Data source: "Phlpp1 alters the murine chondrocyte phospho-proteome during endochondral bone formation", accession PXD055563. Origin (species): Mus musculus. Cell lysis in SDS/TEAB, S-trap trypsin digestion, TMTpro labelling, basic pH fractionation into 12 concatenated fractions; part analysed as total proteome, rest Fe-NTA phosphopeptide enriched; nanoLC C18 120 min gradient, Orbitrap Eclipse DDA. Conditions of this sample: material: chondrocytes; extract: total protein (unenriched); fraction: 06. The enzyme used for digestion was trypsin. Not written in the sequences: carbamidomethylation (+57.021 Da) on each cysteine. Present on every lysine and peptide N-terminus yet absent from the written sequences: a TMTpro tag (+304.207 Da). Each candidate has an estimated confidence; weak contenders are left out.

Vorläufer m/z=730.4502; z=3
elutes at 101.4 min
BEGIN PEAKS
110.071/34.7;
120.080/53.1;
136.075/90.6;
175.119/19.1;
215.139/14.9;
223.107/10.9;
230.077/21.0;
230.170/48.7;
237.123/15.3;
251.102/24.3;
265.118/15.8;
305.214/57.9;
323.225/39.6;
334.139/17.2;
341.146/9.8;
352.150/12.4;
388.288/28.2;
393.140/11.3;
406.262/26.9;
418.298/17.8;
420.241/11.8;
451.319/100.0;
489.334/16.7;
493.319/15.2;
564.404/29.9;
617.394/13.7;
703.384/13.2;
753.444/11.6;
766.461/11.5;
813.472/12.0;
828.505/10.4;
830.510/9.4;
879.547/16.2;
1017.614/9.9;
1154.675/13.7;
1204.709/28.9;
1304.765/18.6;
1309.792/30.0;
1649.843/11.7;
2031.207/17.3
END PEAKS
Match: TFKPIDLSDLK
Est. probability: 99%
Mods: only the fixed ones
Chemical formula: C83[13C]21H172N16[15N]6O27
Precursor error: -0.1 ppm
Matched intensity: 36%
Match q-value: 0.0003
Precursor neutral mass: 2188.329 Da
Fragment ions:
m/z 451.319: y1
m/z 305.214: intact tag
m/z 120.080: F immonium
m/z 564.404: y2
m/z 1204.709: y8
m/z 406.262: b1
m/z 879.547: y5
m/z 493.319: b3(2+)
m/z 813.472: b9(2+)
m/z 766.461: y4